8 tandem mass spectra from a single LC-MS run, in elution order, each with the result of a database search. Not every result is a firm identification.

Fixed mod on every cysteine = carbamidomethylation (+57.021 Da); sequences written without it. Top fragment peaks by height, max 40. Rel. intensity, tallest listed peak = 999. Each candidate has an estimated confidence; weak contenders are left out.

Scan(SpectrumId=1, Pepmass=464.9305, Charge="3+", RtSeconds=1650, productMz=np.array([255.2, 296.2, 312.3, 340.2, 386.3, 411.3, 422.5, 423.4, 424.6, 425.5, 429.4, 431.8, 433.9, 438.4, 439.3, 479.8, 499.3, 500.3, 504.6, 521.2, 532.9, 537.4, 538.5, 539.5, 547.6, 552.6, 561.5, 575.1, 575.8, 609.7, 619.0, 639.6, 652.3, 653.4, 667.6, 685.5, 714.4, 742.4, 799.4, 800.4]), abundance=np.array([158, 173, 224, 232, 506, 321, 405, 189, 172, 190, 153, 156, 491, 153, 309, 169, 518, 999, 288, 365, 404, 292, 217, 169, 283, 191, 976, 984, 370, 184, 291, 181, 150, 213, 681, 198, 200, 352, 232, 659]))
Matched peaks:
386.3 → y4+
499.3 → y5+
685.5 → y7+
742.4 → y8+
619.0 → y12++
504.6 → b9++
532.9 → b10++
561.5 → b11++
255.2 → y2-NH3+
312.3 → y3-NH3+
296.2 → b2-NH3+
552.6 → b11-H2O++
609.7 → b12++ or y12-H2O++
Candidate sequences:
1) RRPQIGGELGGPR - 0.95
Modifications: none
Chemical formula: C58H101N23O17
Share of listed intensity explained: 33%
Neutral mass: 1391.770 Da

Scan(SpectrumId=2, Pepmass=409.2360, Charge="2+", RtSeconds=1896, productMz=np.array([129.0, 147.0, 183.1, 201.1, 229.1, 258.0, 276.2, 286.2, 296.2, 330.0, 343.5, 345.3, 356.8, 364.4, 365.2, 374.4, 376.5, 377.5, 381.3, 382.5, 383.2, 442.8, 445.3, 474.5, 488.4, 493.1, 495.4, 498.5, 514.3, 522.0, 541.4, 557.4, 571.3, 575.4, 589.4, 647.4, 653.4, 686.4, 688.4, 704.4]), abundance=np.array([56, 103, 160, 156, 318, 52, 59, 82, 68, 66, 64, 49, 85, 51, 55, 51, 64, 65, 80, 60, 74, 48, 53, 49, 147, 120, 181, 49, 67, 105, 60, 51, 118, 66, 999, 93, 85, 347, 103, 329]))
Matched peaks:
147.0 → y1+
276.2 → y2+
488.4 → y4+
589.4 → y5+
704.4 → y6+
229.1 → b2+
330.0 → b3+
129.0 → y1-H2O+
571.3 → y5-H2O+
286.2 → y5-H2O++
653.4 → b6-H2O+
201.1 → a2+
Candidate sequences:
1) LDTVLEK - 0.80
Neutral mass: 816.457 Da

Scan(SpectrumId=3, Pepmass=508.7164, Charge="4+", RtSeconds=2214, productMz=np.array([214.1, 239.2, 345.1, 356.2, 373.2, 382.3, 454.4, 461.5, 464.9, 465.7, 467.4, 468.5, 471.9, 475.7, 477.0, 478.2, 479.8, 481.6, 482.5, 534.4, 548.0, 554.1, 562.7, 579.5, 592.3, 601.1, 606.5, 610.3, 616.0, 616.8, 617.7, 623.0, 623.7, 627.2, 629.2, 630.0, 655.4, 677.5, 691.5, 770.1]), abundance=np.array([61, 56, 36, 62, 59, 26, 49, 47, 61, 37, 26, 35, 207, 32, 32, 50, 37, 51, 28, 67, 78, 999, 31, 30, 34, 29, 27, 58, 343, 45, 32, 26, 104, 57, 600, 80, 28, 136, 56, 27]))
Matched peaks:
592.3 → y5+
454.4 → y10++
534.4 → y11++
691.5 → y14++
554.1 → y16+++
616.0 → y17+++
629.2 → b17+++
345.1 → a2+
623.7 → b17-NH3+++ or b17-H2O+++
Candidate sequences:
1) WWYDKGECGSGGGDSKDK - 0.99
Modifications: only the fixed ones
Chemical formula: C87H122N24O31S
Share of listed intensity explained: 59%
Neutral mass: 2030.836 Da

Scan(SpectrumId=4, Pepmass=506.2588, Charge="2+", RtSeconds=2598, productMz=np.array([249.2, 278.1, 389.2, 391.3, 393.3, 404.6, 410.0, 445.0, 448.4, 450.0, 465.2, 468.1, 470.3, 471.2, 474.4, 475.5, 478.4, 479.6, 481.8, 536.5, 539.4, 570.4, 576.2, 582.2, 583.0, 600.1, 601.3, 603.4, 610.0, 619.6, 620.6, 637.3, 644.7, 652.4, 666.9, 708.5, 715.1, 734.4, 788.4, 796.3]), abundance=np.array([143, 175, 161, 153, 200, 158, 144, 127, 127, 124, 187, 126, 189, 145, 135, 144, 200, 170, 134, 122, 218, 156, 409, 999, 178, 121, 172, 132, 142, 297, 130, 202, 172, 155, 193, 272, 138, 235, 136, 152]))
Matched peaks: -
Candidate sequences: unidentified
Neutral mass: 1010.503 Da

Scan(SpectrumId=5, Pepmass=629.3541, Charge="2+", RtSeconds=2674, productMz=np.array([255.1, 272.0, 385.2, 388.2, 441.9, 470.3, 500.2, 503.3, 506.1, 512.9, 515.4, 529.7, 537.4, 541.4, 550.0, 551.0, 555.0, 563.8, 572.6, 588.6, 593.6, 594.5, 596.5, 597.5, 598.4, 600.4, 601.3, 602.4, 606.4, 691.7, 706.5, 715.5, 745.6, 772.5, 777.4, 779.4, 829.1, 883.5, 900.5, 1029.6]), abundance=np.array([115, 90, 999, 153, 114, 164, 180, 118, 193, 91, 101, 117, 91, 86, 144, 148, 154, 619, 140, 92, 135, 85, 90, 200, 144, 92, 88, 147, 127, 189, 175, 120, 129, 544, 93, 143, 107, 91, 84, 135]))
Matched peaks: -
Candidate sequences: unknown
Neutral mass: 1256.694 Da

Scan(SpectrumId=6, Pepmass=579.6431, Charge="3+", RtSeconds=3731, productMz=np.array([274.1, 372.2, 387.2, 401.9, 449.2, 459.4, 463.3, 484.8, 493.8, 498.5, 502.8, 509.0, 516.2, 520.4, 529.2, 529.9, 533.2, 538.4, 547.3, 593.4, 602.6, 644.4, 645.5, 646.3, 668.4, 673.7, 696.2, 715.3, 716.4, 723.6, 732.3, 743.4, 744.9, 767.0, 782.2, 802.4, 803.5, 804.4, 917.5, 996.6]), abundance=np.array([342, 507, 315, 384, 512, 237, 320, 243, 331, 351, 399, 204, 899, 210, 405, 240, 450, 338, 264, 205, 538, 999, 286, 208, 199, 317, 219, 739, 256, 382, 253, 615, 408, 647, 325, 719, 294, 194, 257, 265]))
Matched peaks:
274.1 → y2+
387.2 → y3+
516.2 → y4+
644.4 → y5+
715.3 → y6+
802.4 → y7+
509.0 → y9++
767.0 → y14++
533.2 → b5+
547.3 → b11++
732.3 → b14++
782.2 → b15++
917.5 → b9-H2O+
459.4 → b9-H2O++
502.8 → b10-H2O++
538.4 → b11-H2O++
723.6 → b14-H2O++
645.5 → y5+ M+1
803.5 → y7+ M+1
Candidate sequences:
1) GFTNLSTTLSAQELVR - 0.99
Modifications: none
Chemical formula: C75H125N21O26
Share of listed intensity explained: 55%
Neutral mass: 1735.907 Da

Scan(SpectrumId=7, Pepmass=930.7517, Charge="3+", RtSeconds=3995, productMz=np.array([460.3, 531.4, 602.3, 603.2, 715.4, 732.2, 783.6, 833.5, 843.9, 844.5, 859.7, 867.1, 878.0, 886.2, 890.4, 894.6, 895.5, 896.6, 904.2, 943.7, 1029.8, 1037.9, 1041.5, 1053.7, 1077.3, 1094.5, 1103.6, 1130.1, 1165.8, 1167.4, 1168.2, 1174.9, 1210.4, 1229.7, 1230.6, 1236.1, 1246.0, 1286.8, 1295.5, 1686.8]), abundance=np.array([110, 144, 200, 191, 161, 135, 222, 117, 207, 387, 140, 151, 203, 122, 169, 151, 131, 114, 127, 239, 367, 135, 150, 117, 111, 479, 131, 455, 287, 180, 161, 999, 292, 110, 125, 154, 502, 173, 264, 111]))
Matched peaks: -
Candidate sequences: unassigned
Neutral mass: 2789.233 Da

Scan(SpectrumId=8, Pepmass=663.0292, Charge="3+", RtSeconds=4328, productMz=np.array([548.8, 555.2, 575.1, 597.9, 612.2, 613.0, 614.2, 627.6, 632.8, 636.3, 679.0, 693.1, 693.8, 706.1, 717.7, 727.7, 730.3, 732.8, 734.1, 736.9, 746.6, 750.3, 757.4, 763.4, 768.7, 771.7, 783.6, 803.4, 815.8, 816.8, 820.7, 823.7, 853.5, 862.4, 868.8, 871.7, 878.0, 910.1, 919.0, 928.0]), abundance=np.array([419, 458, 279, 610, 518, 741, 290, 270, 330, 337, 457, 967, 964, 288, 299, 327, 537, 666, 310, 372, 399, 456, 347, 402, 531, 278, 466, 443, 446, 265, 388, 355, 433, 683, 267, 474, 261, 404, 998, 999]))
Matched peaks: -
Candidate sequences: no confident match
Neutral mass: 1986.066 Da

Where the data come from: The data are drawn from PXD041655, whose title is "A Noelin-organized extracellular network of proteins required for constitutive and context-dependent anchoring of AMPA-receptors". Organisms in this study: Mus musculus and Rattus norvegicus. Experimental condition: method: Orbitrap Elite, nanoLC-MS/MS, CID top-10, positive; genotype: Noelin-1/2/3 triple knockout; treatment: affinity purification with anti-GluA1-4 antibody mix. The proteins had been digested by trypsin. Fragmentation: CID. Fragment tolerance: 0.5 m/z.